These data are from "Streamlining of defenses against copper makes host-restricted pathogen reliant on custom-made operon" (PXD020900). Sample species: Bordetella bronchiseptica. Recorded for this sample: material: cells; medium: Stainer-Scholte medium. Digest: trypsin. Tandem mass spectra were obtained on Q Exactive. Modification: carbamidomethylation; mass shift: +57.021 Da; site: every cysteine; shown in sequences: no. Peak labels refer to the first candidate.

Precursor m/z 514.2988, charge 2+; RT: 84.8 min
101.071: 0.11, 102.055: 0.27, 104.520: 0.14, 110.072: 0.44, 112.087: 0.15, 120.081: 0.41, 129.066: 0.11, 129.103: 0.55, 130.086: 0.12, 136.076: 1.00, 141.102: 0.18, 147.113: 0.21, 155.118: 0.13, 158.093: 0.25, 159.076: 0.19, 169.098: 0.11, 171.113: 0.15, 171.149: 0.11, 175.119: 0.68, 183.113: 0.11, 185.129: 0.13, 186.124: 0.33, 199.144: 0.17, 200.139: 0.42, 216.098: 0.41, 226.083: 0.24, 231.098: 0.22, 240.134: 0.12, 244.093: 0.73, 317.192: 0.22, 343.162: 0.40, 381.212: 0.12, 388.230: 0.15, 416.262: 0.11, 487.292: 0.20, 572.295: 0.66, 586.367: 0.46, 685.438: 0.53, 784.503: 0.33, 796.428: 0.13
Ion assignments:
102.055  imm E
112.087  imm R-NH3
158.093  y(1)-NH3+
175.119  y(1)+
216.098  a(2)+
226.083  b(2)-H2O+
244.093  b(2)+
317.192  y(3)+
343.162  b(3)+
388.230  y(4)+
586.367  y(6)+
685.438  y(7)+
784.503  y(8)+
Peptide: NEVVVVAAAR, probability 0.99
Elemental formula: C44H78N14O14; Precursor mass error: +0.8 ppm; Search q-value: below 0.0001; Source protein: Acetyl-CoA C-acyltransferase (L490_3211, A0ABR4R9I9); Protein positions: 2-11; Taxon: Bordetella bronchiseptica; Residues the ladder does not order: N1-E2